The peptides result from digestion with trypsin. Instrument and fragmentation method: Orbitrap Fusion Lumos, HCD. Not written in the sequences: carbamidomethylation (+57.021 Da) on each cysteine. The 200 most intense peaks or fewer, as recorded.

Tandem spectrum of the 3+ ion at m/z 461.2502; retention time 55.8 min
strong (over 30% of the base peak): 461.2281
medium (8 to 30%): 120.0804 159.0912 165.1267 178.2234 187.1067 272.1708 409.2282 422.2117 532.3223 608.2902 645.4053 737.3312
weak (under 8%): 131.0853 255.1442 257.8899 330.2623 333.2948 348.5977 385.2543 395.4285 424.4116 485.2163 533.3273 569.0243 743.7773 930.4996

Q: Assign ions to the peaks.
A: 272.1708 (y2 +PR), 385.2543 (y3 +I), 532.3223 (y4 +F), 645.4053 (y5 +L), 422.2117 (b5), 608.2902 (b6 +W), 737.3312 (b7 +E), 255.1442 (y2-NH3), 120.0804 (Imm-F), 159.0912 (Imm-W), 533.3273 (y4 13C)

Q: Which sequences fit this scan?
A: HGAGVWELFIPR, high